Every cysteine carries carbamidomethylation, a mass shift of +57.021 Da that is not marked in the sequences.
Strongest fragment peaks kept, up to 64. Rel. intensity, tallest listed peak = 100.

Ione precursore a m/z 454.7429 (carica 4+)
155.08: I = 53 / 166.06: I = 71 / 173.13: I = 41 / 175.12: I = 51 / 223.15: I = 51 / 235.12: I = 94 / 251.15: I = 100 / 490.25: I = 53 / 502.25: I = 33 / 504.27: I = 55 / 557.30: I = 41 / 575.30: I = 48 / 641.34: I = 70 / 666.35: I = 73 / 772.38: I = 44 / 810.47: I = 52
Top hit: LHPHFAK[GG]VMHETVR - high, 99%
PTMs: a diglycine remnant of ubiquitin on K7 | Elemental formula: C81H126N26O20S | Backbone bonds with an ion: 8 of 13 | Protein: Hexokinase-2 (Hk2, O08528) | Protein positions: 867-880 | Organism: Mus musculus | Neutral mass: 1814.942 Da | Order not shown by the fragments: L1-H2, F5-A6, K7-V8, E11-V13
Matched peaks:
y1: 175.12
a2: 223.15
int. HP: 235.12
b2: 251.15
y11+++: 490.25
y4: 504.27
y8++: 557.30
y5: 641.34
y10++: 666.35
y6: 772.38

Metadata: Sample: Mus musculus. Recorded for this sample: material: tibialis anterior muscle (pooled); extract: diGly (K-ε-GG) ubiquitin remnant peptide enrichment. Protein digestion was performed with trypsin. The mass spectrometer used was Orbitrap Fusion Lumos, with HCD as the fragmentation method.